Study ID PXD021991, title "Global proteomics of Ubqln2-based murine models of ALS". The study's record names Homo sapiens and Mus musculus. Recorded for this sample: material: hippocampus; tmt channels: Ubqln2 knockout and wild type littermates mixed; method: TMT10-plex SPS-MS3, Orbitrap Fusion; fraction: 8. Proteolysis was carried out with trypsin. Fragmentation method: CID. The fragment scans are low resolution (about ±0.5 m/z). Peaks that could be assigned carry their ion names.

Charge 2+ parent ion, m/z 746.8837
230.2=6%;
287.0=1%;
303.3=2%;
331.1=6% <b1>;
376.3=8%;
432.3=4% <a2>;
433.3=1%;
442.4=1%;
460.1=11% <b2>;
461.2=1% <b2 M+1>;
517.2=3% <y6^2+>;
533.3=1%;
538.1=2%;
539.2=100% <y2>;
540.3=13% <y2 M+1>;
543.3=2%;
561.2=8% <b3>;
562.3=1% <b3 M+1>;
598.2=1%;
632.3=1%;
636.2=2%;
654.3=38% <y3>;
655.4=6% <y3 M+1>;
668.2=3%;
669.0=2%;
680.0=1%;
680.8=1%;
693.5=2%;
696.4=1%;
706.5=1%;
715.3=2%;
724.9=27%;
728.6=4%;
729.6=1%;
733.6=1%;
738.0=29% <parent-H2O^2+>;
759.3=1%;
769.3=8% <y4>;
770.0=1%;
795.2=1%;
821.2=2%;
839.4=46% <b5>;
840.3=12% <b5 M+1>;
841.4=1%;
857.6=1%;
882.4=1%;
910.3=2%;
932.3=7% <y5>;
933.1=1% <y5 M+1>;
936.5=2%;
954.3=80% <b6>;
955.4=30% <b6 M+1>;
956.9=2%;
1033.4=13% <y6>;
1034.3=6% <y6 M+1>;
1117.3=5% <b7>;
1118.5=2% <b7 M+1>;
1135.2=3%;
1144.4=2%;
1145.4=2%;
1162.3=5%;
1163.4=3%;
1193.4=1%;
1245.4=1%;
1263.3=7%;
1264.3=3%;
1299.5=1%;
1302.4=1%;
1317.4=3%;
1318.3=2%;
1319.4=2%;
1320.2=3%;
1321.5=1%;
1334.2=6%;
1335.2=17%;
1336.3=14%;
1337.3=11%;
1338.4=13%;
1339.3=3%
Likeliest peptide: (tmt)-TETYDDYK(tmt) [0.99]
Modified residues: a TMT 6/10/11-plex tag on the N-terminus and a TMT 6/10/11-plex tag on K8
Molecular formula: C61[13C]8H103N11[15N]2O23
Precursor mass error: +2.0 ppm
Share of listed intensity explained: 69%
Bonds covered: 7 of 7
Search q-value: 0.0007